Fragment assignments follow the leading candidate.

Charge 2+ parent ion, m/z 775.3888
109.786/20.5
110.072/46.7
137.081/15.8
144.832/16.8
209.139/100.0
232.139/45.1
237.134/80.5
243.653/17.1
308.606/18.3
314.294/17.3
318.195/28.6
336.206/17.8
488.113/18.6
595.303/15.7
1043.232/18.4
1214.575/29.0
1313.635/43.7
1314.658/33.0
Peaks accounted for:
232.139 → y2
1214.575 → y12
1313.635 → y13
237.134 → b2
336.206 → b3
318.195 → b3-H2O
209.139 → a2
110.072 → imm H
Suggested sequence: HVVAQANSPIDADGR - tentative

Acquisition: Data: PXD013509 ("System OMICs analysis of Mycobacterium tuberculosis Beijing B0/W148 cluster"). Biological source: Mycobacterium tuberculosis. Experimental condition: material: cells; medium: Middlebrook 7H9 with OADC; extract: whole-cell lysate, in-gel trypsin digest. The sample was digested using trypsin. For these measurements the instrument was Q Exactive.